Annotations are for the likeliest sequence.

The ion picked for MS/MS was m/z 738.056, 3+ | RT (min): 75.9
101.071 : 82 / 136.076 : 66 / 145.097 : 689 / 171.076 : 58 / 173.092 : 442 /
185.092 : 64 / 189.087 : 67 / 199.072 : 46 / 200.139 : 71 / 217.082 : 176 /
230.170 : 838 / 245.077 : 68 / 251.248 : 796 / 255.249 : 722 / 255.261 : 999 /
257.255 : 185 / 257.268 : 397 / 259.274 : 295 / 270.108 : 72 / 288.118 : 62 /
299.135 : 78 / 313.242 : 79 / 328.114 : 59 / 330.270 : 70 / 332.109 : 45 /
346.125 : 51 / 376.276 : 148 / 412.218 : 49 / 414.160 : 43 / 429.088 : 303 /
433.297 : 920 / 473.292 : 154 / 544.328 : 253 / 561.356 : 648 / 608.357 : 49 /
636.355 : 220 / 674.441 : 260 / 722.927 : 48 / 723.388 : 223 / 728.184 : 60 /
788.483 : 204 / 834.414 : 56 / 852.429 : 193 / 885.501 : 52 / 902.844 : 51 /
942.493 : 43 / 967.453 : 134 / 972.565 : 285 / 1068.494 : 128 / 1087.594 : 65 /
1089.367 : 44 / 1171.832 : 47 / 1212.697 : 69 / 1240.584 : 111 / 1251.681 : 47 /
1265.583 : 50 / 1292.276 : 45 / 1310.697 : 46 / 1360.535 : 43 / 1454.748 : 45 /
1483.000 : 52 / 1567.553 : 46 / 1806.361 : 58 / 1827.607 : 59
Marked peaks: 101.07 -> imm. Q; 136.08 -> imm. Y; 145.10 -> a2; 173.09 -> b2; 230.17 -> cleaved tag; 270.11 -> internal-ATD-18; 288.12 -> internal-ATD; 299.14 -> internal-PSN; 328.11 -> internal-TDE-18; 332.11 -> internal-DES; 346.13 -> internal-TDE; 376.28 -> y1; 412.22 -> internal-PSNL; 414.16 -> internal-DPSN; 433.30 -> y2; 544.33 -> y3-17; 561.36 -> y3; 608.36 -> internal-SYK(+229.16); 636.36 -> internal-YK(+229.16)D; 674.44 -> y4; 722.93 -> y9^2; 723.39 -> internal-SYK(+229.16)D; 788.48 -> y5; 972.57 -> y7; 1087.59 -> y8; 1240.58 -> b9
Proposed sequence: TATDESYK(+229.16)DPSNLQGK(+229.16) (0.98)
PTMs: a TMT 6/10/11-plex tag on K8 and a TMT 6/10/11-plex tag on K16 | Chemical formula: C89[13C]8H156N22[15N]2O34 | Share of listed intensity explained: 50% | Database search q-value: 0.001 | Protein: Spectrin alpha, non-erythrocytic 1 (A0A3Q2CL27)

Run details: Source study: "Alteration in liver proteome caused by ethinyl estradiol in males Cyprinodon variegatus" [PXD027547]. Species: Cyprinodon variegatus. Experimental condition: run type: fraction series; material: liver; sex: male; TMT mix: 5 ethinyl estradiol 100 ng/L pools and 5 solvent control (DMSO) pools; time: 7 days exposure. Cleavage enzyme: trypsin. These spectra were measured on LTQ Orbitrap Elite.